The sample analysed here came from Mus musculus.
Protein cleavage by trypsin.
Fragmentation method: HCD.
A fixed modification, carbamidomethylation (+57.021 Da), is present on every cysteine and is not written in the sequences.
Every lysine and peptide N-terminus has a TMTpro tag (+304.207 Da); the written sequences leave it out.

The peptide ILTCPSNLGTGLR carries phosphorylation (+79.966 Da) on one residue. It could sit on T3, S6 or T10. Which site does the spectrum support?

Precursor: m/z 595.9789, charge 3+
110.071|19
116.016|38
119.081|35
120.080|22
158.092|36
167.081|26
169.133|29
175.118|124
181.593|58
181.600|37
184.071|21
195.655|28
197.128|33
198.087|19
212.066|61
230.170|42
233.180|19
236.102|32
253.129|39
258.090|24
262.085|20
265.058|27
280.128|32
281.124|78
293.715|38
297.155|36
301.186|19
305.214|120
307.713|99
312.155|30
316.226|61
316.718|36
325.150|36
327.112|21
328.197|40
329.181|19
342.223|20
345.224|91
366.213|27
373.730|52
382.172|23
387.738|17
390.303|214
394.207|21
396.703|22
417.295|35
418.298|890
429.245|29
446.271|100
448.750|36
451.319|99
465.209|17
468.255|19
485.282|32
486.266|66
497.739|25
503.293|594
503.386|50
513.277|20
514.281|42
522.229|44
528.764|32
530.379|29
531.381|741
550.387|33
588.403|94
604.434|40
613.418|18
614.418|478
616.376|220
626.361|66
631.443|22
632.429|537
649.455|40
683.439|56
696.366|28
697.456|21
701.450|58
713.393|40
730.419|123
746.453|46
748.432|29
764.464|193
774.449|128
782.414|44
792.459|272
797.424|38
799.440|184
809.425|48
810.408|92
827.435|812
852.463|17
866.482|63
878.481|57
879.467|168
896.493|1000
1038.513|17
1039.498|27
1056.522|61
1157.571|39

The location is S6: ILTCPS[Phospho]NLGTGLR. It is S6, and not T3, that fits y9++ at 497.739, b3+ at 632.429 and b4+ at 792.459. It is S6, and not T10, that fits y5+ at 503.293, y6+ at 616.376 and y7+ at 730.419.

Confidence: secure, 99%
Peak labels: y1+ at 175.118 | y3+ at 345.224 | y4+ at 446.271 | y5+ at 503.293 | y6+ at 616.376 | y7+ at 730.419 | y9++ at 497.739 | b1+ at 418.298 | b2+ at 531.381 | b3+ at 632.429 | b4+ at 792.459 | y1-NH3+ at 158.092 | y3-NH3+ at 328.197 | y4-NH3+ at 429.245 | y5-H2O+ at 485.282 | y5-NH3+ at 486.266 | y7-NH3+ at 713.393 | y8-H3PO4+ at 799.440 | y9-H3PO4+ at 896.493 | y9-H3PO4++ at 448.750 | y10-H3PO4++ at 528.764 | y11-H3PO4+ at 1157.571 | b3-H2O+ at 614.418 | b4-H2O+ at 774.449 | a1+ at 390.303 | a2+ at 503.386 | a3+ at 604.434 | a4+ at 764.464 | int. CP at 258.090 | int. TC at 262.085 | int. PS[Phospho] at 265.058 | int. LGTG at 329.181 | whole tag at 305.214